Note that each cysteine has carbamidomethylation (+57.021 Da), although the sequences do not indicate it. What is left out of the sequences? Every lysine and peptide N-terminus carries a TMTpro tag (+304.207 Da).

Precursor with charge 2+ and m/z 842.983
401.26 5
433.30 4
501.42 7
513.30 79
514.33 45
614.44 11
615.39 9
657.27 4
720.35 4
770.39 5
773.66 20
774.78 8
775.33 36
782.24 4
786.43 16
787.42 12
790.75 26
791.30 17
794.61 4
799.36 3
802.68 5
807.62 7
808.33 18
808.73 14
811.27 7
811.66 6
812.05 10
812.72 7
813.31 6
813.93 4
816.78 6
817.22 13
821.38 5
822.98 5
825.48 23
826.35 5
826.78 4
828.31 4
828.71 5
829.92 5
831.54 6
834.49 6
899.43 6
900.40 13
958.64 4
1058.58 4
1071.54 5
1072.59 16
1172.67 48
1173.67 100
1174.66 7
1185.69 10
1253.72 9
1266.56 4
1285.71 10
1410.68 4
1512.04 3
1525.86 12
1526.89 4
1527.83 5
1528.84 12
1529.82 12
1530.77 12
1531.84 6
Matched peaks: 513.30 [y5], 828.31 [y8], 899.43 [y9], 1071.54 [y11], 501.42 [b2], 614.44 [b3], 786.43 [b5], 958.64 [b7], 1172.67 [b9]
Ranked matches:
1) PVIGDATVDPAAVR (confidence 65%)

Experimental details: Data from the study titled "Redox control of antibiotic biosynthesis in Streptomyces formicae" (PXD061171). The sample was taken from Streptomyces formicae. The sample: material: whole-cell biomass; medium: SFM agar; time: 5 days growth. The protease here was trypsin. The peptide ions were fragmented by CID; the mass spectrometer was Orbitrap Eclipse. Fragment tolerance: 0.5 m/z.